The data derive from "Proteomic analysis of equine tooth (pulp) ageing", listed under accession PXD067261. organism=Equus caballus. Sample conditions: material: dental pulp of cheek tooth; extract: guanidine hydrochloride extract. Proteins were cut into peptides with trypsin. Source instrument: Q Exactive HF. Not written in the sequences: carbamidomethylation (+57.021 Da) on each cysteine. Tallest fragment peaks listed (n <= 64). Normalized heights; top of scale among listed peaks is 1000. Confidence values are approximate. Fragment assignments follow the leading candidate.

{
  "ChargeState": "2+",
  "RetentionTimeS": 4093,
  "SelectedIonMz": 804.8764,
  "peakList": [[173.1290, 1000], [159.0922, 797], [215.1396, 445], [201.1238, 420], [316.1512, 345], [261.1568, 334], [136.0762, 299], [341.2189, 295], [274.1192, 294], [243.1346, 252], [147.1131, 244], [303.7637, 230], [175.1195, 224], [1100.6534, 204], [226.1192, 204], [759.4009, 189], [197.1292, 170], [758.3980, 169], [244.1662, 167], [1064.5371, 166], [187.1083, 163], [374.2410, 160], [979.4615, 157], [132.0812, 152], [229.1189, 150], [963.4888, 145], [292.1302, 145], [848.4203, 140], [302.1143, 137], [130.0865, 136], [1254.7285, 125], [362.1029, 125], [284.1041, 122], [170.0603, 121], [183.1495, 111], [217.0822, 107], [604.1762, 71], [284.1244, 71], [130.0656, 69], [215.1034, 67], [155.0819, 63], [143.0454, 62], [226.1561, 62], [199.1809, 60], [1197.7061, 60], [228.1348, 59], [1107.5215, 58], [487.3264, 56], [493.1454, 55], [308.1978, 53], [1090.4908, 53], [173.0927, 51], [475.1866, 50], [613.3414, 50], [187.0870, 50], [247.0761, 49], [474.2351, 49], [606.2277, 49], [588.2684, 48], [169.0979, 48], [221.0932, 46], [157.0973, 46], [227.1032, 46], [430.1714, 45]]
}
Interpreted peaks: 147.1131 y1 | 261.1568 y2 | 374.2410 y3 | 487.3264 y4 | 848.4203 y7 | 979.4615 y8 | 1107.5215 y9 | 201.1238 b2 | 316.1512 b3 | 130.0865 y1-NH3 | 1090.4908 y9-NH3 | 173.1290 a2 | 341.2189 LLN internal | 362.1029 DMD internal | 430.1714 DWQ internal | 475.1866 DMDL internal | 493.1454 MDMD internal | 159.0922 immonium W
Peptide: SLDWQMDMDLLNK
Probability: 0.99
Molecular formula: C69H109N17O23S2; Theoretical neutral mass: 1607.7324 Da; Backbone bonds with an ion: 9 of 12